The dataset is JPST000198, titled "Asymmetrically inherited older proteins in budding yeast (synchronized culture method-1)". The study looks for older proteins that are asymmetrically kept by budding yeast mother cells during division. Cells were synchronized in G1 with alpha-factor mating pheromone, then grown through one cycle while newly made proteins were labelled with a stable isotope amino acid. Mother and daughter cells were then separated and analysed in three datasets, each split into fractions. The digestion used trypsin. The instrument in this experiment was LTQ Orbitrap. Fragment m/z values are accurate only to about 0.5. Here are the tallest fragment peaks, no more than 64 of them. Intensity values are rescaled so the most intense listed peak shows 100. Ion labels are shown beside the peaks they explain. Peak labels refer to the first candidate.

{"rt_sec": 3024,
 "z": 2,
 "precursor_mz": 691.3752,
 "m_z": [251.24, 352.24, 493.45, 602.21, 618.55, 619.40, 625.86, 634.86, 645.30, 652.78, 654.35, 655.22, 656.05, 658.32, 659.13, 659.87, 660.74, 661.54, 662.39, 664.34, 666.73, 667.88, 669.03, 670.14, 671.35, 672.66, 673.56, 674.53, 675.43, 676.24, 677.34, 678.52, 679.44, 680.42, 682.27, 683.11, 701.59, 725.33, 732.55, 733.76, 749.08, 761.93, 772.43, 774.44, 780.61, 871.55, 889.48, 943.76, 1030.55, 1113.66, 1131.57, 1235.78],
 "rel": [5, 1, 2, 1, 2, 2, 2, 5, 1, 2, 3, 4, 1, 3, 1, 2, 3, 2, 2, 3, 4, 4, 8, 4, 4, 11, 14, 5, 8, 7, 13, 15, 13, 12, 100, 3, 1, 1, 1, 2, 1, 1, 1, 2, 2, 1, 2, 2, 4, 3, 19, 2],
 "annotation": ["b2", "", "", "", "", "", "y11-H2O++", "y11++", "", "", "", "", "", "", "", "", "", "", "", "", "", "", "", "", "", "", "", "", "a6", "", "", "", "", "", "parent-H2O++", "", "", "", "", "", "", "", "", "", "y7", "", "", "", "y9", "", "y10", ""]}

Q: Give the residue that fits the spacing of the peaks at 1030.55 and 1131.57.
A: They sit 101.02 apart, and that matches threonine (T) (residue mass 101.05).

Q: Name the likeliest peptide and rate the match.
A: IHTSYTADQLVK(+6) (0.99)

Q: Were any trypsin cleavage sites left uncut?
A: Missed cleavages: none.

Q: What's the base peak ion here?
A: mz=682.27; ion=parent-H2O++; description=the whole peptide after loss of water

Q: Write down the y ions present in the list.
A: y7, y9, y10 and y11.

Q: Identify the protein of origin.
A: 3-hydroxy-3-methylglutaryl-coenzyme A reductase 1 (HMG1, P12683), residues 524 to 535.